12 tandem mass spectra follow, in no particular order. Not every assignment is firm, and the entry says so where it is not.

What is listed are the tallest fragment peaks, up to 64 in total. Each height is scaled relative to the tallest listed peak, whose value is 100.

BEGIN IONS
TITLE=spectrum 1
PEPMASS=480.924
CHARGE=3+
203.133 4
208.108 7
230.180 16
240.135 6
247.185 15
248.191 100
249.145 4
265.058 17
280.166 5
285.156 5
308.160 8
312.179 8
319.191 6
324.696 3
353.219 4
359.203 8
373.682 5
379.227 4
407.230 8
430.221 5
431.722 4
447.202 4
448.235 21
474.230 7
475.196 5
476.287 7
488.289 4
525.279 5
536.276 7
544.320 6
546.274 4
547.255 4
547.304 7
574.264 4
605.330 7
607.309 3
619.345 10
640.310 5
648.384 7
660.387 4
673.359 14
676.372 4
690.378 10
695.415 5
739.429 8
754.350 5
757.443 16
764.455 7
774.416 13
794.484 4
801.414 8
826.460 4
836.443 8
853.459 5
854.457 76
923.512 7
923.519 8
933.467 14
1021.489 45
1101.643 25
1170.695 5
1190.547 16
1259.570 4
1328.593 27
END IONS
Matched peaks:
- y2+, 248.19
- y6+, 695.42
- y7+, 794.48
- y2-H2O+, 230.18
- y11-H3PO4+, 1170.70
- b7-H3PO4+, 648.38
Putative peptide: TAPS(ph)PLVEAK(+4)DPK(+4) (outside chance, 35%); else T(ph)APSPLVEAK(+4)DPK(+4) (outside chance, 5%)
These differ only in where the modification sits.
Observed mass: 1439.750 Da

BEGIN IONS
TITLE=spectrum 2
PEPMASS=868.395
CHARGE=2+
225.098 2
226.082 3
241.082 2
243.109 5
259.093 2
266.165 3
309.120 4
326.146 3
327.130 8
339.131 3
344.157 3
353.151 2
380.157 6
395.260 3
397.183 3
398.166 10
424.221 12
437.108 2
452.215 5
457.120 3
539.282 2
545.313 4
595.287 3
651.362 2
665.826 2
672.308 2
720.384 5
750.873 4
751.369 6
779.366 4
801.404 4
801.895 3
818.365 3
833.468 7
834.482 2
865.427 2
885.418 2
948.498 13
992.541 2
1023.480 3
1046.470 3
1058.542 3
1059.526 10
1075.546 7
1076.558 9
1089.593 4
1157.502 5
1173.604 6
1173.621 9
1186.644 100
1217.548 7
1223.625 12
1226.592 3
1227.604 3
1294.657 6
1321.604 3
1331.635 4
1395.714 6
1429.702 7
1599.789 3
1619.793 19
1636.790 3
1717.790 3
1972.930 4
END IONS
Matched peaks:
- y2+, 266.17
- y6+, 651.36
- y7+, 818.37
- y9+, 1046.47
- y11+, 1321.60
- b2+, 243.11
- b3+, 344.16
- y7-H3PO4+, 720.38
- y8-H3PO4+, 833.47
- y9-H3PO4+, 948.50
- y10-H3PO4+, 1076.56
- y10-NH3+, 1157.50
- y11-H3PO4+, 1223.63
- y12-H3PO4+, 1294.66
- y13-H3PO4+, 1395.71
- b2-H2O+, 225.10
- b2-NH3+, 226.08
- b3-H2O+, 326.15
- b3-NH3+, 327.13
- b4-H2O+, 397.18
- b4-NH3+, 398.17
- b6-H2O+, 672.31
Putative peptide: QNTAFQDLS(ph)INSADK(+4) (probable, 95%)
Chemical formula: C69H107[2H]4N20O30P
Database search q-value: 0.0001
Observed mass: 1734.775 Da
Residues whose order the peaks leave open: Q1-N2, F5-Q6, D7-L8, I10-A13, D14-K15

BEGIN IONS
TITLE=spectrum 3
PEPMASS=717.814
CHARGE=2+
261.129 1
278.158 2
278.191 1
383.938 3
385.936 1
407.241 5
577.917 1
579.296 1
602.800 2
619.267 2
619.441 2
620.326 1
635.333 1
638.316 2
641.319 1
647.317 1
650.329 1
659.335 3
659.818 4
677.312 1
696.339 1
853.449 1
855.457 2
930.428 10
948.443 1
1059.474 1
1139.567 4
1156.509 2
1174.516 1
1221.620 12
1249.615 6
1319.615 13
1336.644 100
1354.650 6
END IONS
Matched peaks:
- y3+, 407.24
- y10+, 1319.62
- b2+, 278.16
- b5+, 641.32
- y6-H3PO4+, 696.34
- y9-H3PO4+, 1059.47
- y10-H3PO4+, 1221.62
- b2-NH3+, 261.13
- b8-H3PO4+, 930.43
- b10-H3PO4+, 1156.51
Putative peptide: DR(+6)EPHGYS(ph)PER(+6) (uncertain, 45%)
Observed mass: 1433.613 Da

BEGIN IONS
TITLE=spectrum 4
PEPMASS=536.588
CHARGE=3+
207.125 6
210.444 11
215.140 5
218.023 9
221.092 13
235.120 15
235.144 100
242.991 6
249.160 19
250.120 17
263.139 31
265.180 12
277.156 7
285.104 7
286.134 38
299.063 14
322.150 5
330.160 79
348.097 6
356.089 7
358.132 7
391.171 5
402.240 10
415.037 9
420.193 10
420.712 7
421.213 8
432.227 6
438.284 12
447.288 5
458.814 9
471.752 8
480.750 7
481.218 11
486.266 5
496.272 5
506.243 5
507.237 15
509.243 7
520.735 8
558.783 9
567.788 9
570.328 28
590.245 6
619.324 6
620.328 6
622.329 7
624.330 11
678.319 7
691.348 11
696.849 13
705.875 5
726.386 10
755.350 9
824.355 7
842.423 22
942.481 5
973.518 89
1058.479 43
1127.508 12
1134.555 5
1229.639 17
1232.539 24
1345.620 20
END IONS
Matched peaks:
- y2+, 265.18
- y3+, 402.24
- y5+, 570.33
- y7+, 824.36
- y8++, 481.22
- y9+, 1058.48
- y11+, 1232.54
- y12+, 1345.62
- b2+, 263.14
- y5-NH3++, 277.16
- y7-H3PO4+, 726.39
- y8-H3PO4++, 432.23
- y9-H3PO4++, 480.75
- y9-H2O++, 520.74
- y10-H2O+, 1127.51
- y11-H3PO4+, 1134.56
- y11-H3PO4++, 567.79
- y12-H3PO4++, 624.33
- a2+, 235.14
- int(SPH), 322.15
Putative peptide: VYISSPHSS(ph)PAHNK(+4) (favoured, 75%); else VYISSPHS(ph)SPAHNK(+4) (outside chance, 25%)
These differ only in where the modification sits.
Observed mass: 1606.742 Da

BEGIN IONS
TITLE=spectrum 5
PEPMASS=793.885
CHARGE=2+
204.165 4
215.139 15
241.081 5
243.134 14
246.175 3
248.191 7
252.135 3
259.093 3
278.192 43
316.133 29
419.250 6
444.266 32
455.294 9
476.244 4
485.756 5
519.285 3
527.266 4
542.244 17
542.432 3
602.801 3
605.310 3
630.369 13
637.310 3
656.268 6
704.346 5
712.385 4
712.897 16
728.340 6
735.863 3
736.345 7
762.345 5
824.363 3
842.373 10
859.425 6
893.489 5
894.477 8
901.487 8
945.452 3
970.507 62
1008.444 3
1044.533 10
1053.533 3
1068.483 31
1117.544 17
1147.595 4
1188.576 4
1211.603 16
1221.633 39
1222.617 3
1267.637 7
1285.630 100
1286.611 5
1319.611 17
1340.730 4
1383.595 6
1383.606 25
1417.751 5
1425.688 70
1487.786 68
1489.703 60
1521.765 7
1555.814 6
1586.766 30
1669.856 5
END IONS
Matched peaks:
- y2+, 278.19
- y4+, 542.24
- y6+, 728.34
- y9+, 1068.48
- y12+, 1383.61
- b2+, 204.17
- b5+, 519.29
- b8+, 859.43
- y4-H3PO4+, 444.27
- y6-H3PO4+, 630.37
- y9-H3PO4+, 970.51
- y9-H3PO4++, 485.76
- y10-H3PO4+, 1117.54
- y11-H3PO4+, 1188.58
- y12-H3PO4+, 1285.63
- y12-CH4SO+, 1319.61
- y13-H3PO4+, 1417.75
- b5-CH4SO+, 455.29
- b12-H3PO4+, 1211.60
- precursor+, 1586.77
- int(PAM(ox)), 316.13
- int(PAM(ox)PQD), 656.27
Putative peptide: AK(+4)PAM(ox)PQDSVPS(ph)PR(+6) (secure, 99%)
Chemical formula: C57[13C]6H102[2H]4N19O24PS
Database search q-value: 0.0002
Observed mass: 1585.755 Da
Residues whose order the peaks leave open: A1-K2, P3-M5, P6-D8, S9-V10, P11-S12, P13-R14

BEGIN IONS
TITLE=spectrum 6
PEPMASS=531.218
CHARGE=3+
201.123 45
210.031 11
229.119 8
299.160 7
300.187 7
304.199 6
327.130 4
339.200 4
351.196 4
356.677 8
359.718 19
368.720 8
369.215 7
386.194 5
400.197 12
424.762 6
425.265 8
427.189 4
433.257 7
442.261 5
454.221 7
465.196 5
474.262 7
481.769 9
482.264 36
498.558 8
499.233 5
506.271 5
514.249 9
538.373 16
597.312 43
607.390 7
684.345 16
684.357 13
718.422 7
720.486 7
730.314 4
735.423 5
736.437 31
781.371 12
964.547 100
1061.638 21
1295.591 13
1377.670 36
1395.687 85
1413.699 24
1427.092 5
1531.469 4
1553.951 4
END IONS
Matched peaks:
- y3+, 369.22
- y5+, 597.31
- y5++, 299.16
- y6+, 684.35
- b2+, 300.19
- y9-H3PO4++, 514.25
- b4-H3PO4+, 506.27
- precursor-H3PO4+++, 498.56
Putative peptide: R(+6)HS(ph)HS(ph)HSPMSTR(+6) (probable, 85%)
Chemical formula: C44[13C]12H92N24O24P2S
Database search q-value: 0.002
Observed mass: 1590.632 Da
Residues whose order the peaks leave open: R1-H2, S3-H6, P8-M9, S10-R12

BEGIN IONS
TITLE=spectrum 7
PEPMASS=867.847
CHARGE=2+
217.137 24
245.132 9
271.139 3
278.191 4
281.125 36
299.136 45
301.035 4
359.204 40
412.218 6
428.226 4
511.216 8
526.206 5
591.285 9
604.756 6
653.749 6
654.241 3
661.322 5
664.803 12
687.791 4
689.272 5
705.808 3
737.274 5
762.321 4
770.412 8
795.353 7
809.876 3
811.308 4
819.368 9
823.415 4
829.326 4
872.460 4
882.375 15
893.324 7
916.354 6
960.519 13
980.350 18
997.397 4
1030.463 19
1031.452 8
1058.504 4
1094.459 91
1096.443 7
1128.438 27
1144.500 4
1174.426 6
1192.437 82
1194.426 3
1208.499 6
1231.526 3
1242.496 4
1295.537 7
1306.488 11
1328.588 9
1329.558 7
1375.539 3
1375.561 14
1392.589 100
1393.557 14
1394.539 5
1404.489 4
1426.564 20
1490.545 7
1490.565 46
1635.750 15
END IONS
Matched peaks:
- y3+, 359.20
- y4+, 526.21
- y5+, 689.27
- y7+, 893.32
- y8+, 980.35
- y10+, 1192.44
- y11+, 1306.49
- y11++, 653.75
- y13+, 1490.57
- y14++, 811.31
- b2+, 245.13
- y4-H3PO4+, 428.23
- y5-H3PO4+, 591.29
- y7-H3PO4+, 795.35
- y7-CH4SO+, 829.33
- y8-CH4SO+, 916.35
- y9-H3PO4+, 997.40
- y10-H3PO4+, 1094.46
- y10-CH4SO+, 1128.44
- y10-H2O+, 1174.43
- y11-H3PO4+, 1208.50
- y11-H3PO4++, 604.76
- y12-H3PO4+, 1295.54
- y13-H3PO4+, 1392.59
- y13-CH4SO+, 1426.56
- y13-NH3++, 737.27
- y14-H3PO4++, 762.32
- b9-NH3+, 882.38
- b13-H3PO4+, 1375.56
- a2+, 217.14
- int(PSN-H2O), 281.13
- int(PSN), 299.14
- int(PSNPD), 511.22
Putative peptide: LMPSNPDSGM(ox)YS(ph)PSR (secure, 99%)
Chemical formula: C68H108N19O28PS2
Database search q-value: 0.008
Observed mass: 1733.679 Da
Residues whose order the peaks leave open: P3-S4, P6-D7, G9-M10, P13-R15

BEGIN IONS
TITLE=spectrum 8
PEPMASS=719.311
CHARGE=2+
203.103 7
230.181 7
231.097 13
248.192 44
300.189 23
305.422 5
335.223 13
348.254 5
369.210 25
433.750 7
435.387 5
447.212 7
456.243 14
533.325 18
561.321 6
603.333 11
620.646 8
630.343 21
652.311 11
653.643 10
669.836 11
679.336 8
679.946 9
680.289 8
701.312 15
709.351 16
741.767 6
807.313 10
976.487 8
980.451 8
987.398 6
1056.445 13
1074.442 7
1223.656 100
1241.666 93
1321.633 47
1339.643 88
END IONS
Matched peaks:
- y2+, 248.19
- y3+, 335.22
- y5+, 533.33
- b2+, 300.19
- y2-H2O+, 230.18
- b3-H3PO4+, 369.21
- b4-H3PO4+, 456.24
- b7-H3PO4+, 807.31
Putative peptide: R(+6)HS(ph)SPSS(ph)PTSPK(+4) (outside chance, 30%); else R(+6)HSS(ph)PSS(ph)PTSPK(+4) (outside chance, 25%); else R(+6)HS(ph)SPS(ph)SPTSPK(+4) (outside chance, 10%); else R(+6)HSS(ph)PS(ph)SPTSPK(+4) (outside chance, 10%)
These differ only in where the modification sits.
Observed mass: 1436.607 Da

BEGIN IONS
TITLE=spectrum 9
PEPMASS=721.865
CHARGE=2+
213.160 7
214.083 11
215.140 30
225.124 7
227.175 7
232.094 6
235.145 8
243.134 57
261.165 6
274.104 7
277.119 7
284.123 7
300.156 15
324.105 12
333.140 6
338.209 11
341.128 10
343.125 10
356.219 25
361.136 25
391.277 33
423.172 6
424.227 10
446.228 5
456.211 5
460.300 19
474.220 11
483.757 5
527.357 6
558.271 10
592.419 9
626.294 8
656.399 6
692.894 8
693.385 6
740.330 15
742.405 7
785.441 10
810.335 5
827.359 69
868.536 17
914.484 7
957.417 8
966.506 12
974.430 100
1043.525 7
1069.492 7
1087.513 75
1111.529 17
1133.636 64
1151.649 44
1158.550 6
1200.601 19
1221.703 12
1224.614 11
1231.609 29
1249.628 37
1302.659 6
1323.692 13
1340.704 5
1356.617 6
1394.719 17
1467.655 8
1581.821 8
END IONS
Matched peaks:
- y3+, 424.23
- y6+, 740.33
- y7+, 827.36
- y8+, 974.43
- y9+, 1087.51
- y10+, 1200.60
- b2+, 243.13
- b3+, 356.22
- y7-NH3+, 810.34
- b2-H2O+, 225.12
- b3-H2O+, 338.21
- a2+, 215.14
- int(LI), 227.18
Putative peptide: ELILFSNSDNER(+6) (secure, 99%)
Chemical formula: C55[13C]6H97N17O23
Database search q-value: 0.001
Observed mass: 1441.715 Da
Residues whose order the peaks leave open: E1-L2, N7-D9, N10-R12

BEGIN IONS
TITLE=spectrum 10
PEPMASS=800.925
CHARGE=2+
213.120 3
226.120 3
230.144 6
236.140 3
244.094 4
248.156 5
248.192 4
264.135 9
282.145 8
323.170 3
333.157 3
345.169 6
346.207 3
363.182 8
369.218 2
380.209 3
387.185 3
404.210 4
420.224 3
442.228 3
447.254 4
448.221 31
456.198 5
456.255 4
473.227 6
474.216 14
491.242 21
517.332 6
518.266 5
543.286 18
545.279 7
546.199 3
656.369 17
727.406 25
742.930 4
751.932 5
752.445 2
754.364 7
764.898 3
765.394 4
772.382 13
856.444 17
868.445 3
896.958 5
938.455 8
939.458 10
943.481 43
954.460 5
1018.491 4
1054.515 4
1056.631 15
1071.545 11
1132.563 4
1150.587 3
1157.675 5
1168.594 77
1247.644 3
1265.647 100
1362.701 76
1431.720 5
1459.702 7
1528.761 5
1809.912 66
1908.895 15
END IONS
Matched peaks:
- y2+, 248.19
- y5+, 517.33
- y10+, 1056.63
- y11+, 1157.68
- b4-H3PO4+, 346.21
- b5-H3PO4+, 447.25
- precursor-H3PO4++, 751.93
Putative peptide: S(ph)SGK(+4)TPETLVPTAPK(+4) (outside chance, 30%)
Observed mass: 1599.835 Da

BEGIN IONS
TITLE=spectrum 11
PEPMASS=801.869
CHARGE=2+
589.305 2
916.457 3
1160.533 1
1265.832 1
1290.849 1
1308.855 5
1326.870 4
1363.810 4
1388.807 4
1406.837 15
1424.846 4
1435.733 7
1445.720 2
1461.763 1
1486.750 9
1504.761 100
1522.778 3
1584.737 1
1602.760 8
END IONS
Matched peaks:
- y8+, 916.46
- y10+, 1160.53
- y12+, 1435.73
- b5-H3PO4+, 589.31
Putative peptide: S(ph)LR(+6)EDQQSFTGSR(+6) (probable, 85%)
Chemical formula: C49[13C]12H100N21O27P
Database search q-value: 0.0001
Observed mass: 1601.723 Da
Residues whose order the peaks leave open: L2-R3, E4-D5, Q6-R13

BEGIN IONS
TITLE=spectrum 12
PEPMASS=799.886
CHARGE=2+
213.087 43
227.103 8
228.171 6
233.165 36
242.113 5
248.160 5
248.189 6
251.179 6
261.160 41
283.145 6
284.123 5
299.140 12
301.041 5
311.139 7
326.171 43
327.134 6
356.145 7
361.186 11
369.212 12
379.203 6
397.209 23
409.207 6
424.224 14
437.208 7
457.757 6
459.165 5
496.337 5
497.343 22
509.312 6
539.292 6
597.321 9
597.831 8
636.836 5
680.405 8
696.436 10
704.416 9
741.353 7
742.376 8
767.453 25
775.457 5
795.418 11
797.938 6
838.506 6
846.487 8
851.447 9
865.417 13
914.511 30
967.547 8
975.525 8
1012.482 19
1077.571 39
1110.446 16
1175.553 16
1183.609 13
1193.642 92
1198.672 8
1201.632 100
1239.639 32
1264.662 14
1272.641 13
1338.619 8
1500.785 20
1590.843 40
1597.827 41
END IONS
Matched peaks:
- y4+, 497.34
- y7+, 865.42
- y8+, 1012.48
- y9+, 1175.55
- y10+, 1338.62
- b2+, 261.16
- b3+, 424.22
- y6-H3PO4+, 680.41
- y7-H3PO4+, 767.45
- y8-H3PO4+, 914.51
- y8-H3PO4++, 457.76
- y9-H3PO4+, 1077.57
- y9-H3PO4++, 539.29
- a2+, 233.17
Putative peptide: IFYYFSNS(ph)PSK(+4)R(+6) (probable, 85%)
Chemical formula: C66[13C]6H98[2H]4N17O22P
Observed mass: 1597.757 Da
Residues whose order the peaks leave open: I1-F2, S6-S8, P9-R12

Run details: The sample was prepared from Homo sapiens. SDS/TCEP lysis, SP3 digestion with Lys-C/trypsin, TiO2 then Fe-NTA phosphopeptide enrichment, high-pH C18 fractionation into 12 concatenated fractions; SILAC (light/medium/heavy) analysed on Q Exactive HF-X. Digestion of the proteins employed trypsin. Data acquired on Q Exactive HF-X. Charge deconvolution was applied to those fragments whose charge was readable.